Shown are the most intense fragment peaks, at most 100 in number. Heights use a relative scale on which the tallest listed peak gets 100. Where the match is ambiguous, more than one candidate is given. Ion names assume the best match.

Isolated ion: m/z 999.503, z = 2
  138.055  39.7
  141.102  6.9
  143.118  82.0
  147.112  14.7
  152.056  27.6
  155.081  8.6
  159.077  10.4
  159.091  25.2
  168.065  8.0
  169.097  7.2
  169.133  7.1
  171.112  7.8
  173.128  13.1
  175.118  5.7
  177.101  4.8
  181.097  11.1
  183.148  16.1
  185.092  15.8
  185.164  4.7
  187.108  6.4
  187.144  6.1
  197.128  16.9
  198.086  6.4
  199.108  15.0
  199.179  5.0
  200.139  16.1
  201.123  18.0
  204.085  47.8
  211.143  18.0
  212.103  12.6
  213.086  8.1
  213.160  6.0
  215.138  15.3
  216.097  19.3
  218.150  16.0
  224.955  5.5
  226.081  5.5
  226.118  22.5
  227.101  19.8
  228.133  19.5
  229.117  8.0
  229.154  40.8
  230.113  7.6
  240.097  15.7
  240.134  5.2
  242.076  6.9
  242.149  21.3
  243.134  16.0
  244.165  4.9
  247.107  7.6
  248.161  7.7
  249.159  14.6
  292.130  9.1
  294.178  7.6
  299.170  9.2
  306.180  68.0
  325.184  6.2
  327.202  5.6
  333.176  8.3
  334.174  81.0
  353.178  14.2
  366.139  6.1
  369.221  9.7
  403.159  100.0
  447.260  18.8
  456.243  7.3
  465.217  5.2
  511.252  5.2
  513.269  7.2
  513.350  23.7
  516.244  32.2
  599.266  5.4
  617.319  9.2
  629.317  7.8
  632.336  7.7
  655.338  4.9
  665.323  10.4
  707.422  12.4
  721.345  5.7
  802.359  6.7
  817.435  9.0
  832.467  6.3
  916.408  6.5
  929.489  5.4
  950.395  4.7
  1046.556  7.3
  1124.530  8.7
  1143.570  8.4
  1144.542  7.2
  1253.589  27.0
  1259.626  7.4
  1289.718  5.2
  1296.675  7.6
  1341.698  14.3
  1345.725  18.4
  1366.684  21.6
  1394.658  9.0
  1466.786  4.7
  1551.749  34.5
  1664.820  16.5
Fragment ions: 143.118 [a1], 147.112 [y1], 171.112 [b1], 200.139 [y2-H2O], 201.123 [y2-NH3], 218.150 [y2], 299.170 [LGQ internal], 306.180 [a2], 333.176 [y3], 334.174 [b2], 447.260 [b3], 617.319 [y6], 632.336 [b5], 817.435 [y8], 1124.530 [y10], 1253.589 [y11], 1366.684 [y12], 1551.749 [y14], 1664.820 [y15]
Rank 1: [+57.0215]-IYLGQLEC[+57.0215]FSLGNLDAK
P(correct): 85%
Not ruled out: none of these [15%]
PTMs: carbamidomethylation on the N-terminus and carbamidomethylation on C8 | Chemical formula: C89H140N22O28S | Share of listed intensity explained: 32% | Bond coverage: 11 of 16 | Precursor neutral mass: 1996.991 Da

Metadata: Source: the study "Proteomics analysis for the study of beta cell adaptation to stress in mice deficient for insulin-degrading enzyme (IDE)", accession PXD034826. The sample derives from Mus musculus. The sample: strain: NOD; material: pancreatic islets. Proteolysis: trypsin. Note that the instrument was timsTOF. Multiply charged fragments may be listed at their singly charged m/z, since the data were charge-deconvoluted.